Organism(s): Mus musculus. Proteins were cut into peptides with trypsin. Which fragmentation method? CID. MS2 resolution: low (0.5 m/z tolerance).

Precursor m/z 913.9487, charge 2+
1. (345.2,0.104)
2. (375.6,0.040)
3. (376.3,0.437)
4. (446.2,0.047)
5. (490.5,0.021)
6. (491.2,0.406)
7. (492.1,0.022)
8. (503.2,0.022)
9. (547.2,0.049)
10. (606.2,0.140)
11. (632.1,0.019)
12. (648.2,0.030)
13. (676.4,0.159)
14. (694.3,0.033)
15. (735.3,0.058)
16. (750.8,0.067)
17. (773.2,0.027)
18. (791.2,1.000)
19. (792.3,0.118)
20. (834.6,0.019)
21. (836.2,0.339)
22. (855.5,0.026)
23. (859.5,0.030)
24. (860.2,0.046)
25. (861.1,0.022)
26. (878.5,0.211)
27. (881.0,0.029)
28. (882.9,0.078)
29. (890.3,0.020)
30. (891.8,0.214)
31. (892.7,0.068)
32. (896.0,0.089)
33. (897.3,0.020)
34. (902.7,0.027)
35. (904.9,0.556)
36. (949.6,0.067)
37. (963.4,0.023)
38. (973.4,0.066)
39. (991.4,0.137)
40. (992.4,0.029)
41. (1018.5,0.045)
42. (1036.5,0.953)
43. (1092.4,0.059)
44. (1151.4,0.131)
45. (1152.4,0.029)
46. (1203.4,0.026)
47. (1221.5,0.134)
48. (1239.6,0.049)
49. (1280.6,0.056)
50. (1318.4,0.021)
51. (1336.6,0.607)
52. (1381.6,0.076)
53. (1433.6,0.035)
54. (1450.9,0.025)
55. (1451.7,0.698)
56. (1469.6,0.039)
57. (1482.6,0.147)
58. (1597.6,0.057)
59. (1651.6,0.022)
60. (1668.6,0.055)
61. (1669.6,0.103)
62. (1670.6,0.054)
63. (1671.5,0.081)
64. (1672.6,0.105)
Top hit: (+229.16)-DTTEDSITEDDK(+229.16)
Est. probability: 99%
PTMs: a TMT 6/10/11-plex tag on the N-terminus and a TMT 6/10/11-plex tag on K12; Formula: C69[13C]8H125N15[15N]2O33; Calculated monoisotopic mass: 1825.8835 Da; Matched intensity: 83%; Bond coverage: 11 of 11; Order not shown by the fragments: none
Annotated peaks: b1 345.2, y1 376.3, b2 446.2, y2 491.2, y2 13C 492.1, b3 547.2, y3 606.2, a4 648.2, b4 676.4, y4 735.3, b5-H2O 773.2, b5 791.2, b5 13C 792.3, y5 836.2, b6-H2O 860.2, b6-H2O 13C 861.1, b6 878.5, prec-H2O++ 904.9, y6 949.6, a7 963.4, b7-H2O 973.4, b7 991.4, b7 13C 992.4, y7-H2O 1018.5, y7 1036.5, b8 1092.4, y8 1151.4, y8 13C 1152.4, b9-H2O 1203.4, b9 1221.5, y9 1280.6, b10-H2O 1318.4, b10 1336.6, y10 1381.6, b11-H2O 1433.6, b11 1451.7, y11 1482.6